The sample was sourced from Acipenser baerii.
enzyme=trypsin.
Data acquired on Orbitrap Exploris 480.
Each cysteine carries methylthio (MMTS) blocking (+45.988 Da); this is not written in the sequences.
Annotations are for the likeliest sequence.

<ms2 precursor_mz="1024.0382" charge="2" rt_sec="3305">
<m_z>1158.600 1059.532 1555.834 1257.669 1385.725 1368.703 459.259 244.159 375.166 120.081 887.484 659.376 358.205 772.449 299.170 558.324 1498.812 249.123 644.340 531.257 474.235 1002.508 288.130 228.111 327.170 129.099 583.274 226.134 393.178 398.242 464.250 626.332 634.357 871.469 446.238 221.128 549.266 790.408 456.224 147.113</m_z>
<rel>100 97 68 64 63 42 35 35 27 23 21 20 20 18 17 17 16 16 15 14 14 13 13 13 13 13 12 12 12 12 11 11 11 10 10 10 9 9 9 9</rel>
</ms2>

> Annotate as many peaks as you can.
147.11 y1
358.21 y3
459.26 y4
558.32 y5
659.38 y6
772.45 y7
887.48 y8
1002.51 y9
1059.53 y10
1158.60 y11
1257.67 y12
1385.73 y13
1498.81 y14
1555.83 y15
871.47 y17++
249.12 b2
393.18 b4
549.27 b6
790.41 b8
1368.70 y13-NH3
288.13 b3-H2O
375.17 b4-H2O
474.24 b5-H2O
531.26 b6-H2O
644.34 b7-H2O
221.13 a2
299.17 internal-GIQ
398.24 internal-VGIQ
120.08 immonium F

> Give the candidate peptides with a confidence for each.
- FTGSVGIQVVGDDLTVTNPK (secure)

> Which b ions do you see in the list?
b2, b4, b6 and b8.

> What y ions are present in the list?
y1, y3, y4, y5, y6, y7, y8, y9, y10, y11, y12, y13, y14, y15 and y17.